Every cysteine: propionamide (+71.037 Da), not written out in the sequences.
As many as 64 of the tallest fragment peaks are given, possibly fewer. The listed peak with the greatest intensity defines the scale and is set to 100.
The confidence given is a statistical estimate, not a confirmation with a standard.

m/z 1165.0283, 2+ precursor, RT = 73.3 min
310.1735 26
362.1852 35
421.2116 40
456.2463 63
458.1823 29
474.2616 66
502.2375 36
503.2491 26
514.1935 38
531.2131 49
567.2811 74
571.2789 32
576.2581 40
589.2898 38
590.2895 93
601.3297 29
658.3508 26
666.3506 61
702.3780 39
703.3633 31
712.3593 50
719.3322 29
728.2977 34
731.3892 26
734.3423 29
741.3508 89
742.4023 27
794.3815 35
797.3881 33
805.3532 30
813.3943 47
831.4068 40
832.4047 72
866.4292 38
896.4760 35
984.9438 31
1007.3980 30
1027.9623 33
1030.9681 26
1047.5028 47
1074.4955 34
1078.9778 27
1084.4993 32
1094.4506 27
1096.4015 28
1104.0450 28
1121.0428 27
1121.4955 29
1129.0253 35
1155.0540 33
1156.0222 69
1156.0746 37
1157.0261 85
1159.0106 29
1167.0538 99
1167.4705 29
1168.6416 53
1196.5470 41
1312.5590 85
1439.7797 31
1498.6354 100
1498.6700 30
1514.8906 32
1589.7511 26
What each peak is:
y2	310.17
y3-18	421.21
b5-18	456.25
b5	474.26
y4	567.28
b6-18	571.28
b6	589.29
y5	666.35
b7	702.38
b8-18	813.39
b8	831.41
y7	866.43
y16^2	984.94
y18^2	1078.98
prec-18^2	1156.02
y11	1312.56
y12	1498.64
Peptide matches:
* TATSLDLEWDN(deam)SEAEVQEYK [0.30]
* other [0.70]

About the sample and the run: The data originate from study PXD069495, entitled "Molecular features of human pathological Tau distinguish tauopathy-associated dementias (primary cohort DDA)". This one is from Homo sapiens. Sample conditions: material: cerebral cortex; clinical group: chronic traumatic encephalopathy; extract: sarkosyl-insoluble fraction. Cleaved with trypsin. Spectrometer: timsTOF Pro.